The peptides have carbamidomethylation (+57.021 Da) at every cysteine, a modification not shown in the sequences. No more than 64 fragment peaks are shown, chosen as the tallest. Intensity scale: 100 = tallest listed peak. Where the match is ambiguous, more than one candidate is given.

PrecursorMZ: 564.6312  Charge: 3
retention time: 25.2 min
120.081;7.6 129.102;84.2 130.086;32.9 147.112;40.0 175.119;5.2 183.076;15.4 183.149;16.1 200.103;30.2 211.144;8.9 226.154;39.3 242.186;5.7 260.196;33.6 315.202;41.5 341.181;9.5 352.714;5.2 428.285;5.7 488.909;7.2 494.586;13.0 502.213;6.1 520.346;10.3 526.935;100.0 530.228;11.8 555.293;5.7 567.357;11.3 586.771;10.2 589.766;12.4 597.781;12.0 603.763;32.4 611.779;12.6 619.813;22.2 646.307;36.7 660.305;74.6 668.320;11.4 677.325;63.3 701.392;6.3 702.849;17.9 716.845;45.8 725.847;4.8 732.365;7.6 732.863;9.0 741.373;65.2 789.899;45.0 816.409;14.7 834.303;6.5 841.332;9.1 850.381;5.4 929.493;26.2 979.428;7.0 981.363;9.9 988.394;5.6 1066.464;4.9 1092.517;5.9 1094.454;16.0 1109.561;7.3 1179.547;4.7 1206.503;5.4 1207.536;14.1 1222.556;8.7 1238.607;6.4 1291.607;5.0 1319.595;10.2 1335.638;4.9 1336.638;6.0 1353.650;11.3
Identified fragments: 147.112 = y(1) | 260.196 = y(2) | 520.346 = y(4) | 555.293 = y(9)^2 | 1238.607 = y(10) | 619.813 = y(10)^2 | 1353.650 = y(11) | 677.325 = y(11)^2 | 494.586 = y(12)^3 | 789.899 = y(13)^2 | 526.935 = y(13)^3 | 211.144 = b(2) | 741.373 = b(7) | 586.771 = b(10)^2 | 1319.595 = b(11) | 660.305 = b(11)^2 | 716.845 = b(12)^2 | 129.102 = y(1)-18 | 130.086 = y(1)-17 | 242.186 = y(2)-18 | 1335.638 = y(11)-18 | 668.320 = y(11)-18^2 | 732.365 = y(12)-18^2 | 732.863 = y(12)-17^2 | 183.149 = a(2) | 1291.607 = a(11) | 226.154 = internal-PK | 341.181 = internal-PKD | 120.081 = imm F | 1336.638 = y(11)-18+i
Matches:
- LPKDEGTCRDFILK - 0.99
Modifications: only the fixed ones; Theoretical neutral mass: 1690.8712 Da; Explained intensity: 65%; Backbone bonds with an ion: 10 of 13; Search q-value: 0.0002; Taxon: Homo sapiens; Observed mass: 1690.872 Da; Order not fixed by the main ion series: G6-T7, C8-D10

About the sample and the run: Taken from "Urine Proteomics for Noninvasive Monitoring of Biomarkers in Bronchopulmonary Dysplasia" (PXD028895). Sample: Homo sapiens. Recorded for this sample: material: urine; time: within 72 hours of birth; extract: MStern Blotting tryptic digest. Proteolysis was carried out with trypsin. The fragmentation method was HCD, and the measurements were made on Q Exactive.